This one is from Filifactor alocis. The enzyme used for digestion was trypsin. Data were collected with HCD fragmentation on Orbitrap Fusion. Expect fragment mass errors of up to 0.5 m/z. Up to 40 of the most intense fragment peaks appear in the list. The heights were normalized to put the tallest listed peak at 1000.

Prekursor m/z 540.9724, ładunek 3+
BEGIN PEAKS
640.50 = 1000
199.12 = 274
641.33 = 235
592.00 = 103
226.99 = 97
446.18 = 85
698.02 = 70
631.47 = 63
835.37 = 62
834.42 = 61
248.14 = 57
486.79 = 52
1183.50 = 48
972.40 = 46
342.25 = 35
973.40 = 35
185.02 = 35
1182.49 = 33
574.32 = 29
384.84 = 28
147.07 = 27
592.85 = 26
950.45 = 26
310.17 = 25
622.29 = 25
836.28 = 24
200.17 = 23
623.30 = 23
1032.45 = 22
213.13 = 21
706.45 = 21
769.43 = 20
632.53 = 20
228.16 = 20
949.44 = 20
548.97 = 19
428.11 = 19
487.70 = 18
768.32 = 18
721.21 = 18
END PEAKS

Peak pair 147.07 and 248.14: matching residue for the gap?
The gap is 101.07, which matches threonine (T), residue mass 101.05.

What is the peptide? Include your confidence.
{"LLDPPLHEFLPTTK": "99%"}

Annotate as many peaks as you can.
  147.07 y1
  199.12 a2
  226.99 b2
  248.14 y2
  342.25 b3
  384.84 b7-H2O 2+
  446.18 y4
  486.79 y8 2+
  592.00 y10 2+
  640.50 y11 2+
  698.02 y12 2+
  706.45 y6
  835.37 y7
  836.28 y7 isotope
  972.40 y8
  973.40 y8 isotope
  1182.49 y10

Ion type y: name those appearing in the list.
y1, y2, y4, y6, y7, y8, y10, y11 and y12.

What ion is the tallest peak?
The ion at m/z 640.50 is y11 2+, corresponding to the last 11 residues (PPLHEFLPTTK), charge 2+.

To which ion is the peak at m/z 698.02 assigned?
You are looking at y12 2+ at m/z 698.02, which corresponds to the last 12 residues (DPPLHEFLPTTK), charge 2+.

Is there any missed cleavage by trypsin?
No missed sites.